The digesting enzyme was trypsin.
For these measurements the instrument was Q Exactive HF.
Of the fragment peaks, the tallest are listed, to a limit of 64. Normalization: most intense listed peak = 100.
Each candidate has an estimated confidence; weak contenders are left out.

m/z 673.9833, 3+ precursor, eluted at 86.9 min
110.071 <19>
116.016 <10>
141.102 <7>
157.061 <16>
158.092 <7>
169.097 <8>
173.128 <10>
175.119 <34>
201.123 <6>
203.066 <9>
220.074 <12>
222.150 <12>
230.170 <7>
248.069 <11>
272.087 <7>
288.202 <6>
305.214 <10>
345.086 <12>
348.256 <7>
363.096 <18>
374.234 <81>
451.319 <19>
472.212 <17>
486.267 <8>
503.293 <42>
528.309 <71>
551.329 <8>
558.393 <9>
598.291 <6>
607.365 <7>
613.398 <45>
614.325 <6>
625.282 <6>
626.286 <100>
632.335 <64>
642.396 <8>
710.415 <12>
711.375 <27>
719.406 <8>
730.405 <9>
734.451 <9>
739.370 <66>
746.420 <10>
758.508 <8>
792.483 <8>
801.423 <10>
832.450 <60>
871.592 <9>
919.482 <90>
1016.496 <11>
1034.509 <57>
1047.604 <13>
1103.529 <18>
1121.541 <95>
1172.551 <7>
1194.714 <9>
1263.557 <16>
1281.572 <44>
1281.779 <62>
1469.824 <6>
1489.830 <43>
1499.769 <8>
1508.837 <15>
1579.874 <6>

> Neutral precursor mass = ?
(m/z − 1.00728) × 3 = 2018.928 Da.

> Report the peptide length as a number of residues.
Residues: 15.

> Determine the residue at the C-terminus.
R, arginine.

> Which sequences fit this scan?
(tmtpro)-S(ph)PGLC(cam)SDSSLEQSLR
Estimated confidence: confident

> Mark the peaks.
158.092 y1-NH3, 173.128 int. SL-CO, 175.119 y1, 201.123 int. SL, 203.066 int. SD, 220.074 int. C(cam)S-CO, 248.069 int. C(cam)S, 288.202 y2, 305.214 intact tag, 345.086 int. C(cam)SD-H2O, 363.096 int. C(cam)SD, 472.212 b1, 486.267 y4-NH3, 503.293 y4, 528.309 b3-H3PO4, 598.291 a3, 614.325 y5-H2O, 626.286 b3, 632.335 y5, 711.375 a4, 739.370 b4, 801.423 b5-H3PO4, 832.450 y7, 919.482 y8, 1016.496 y9-H2O, 1034.509 y9, 1103.529 y10-H2O, 1121.541 y10, 1263.557 y11-H2O, 1281.572 y11

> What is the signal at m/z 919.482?
m/z 919.482 is y8: the last 8 residues (SSLEQSLR), charge 1+.

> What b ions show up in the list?
b1, b3 and b4.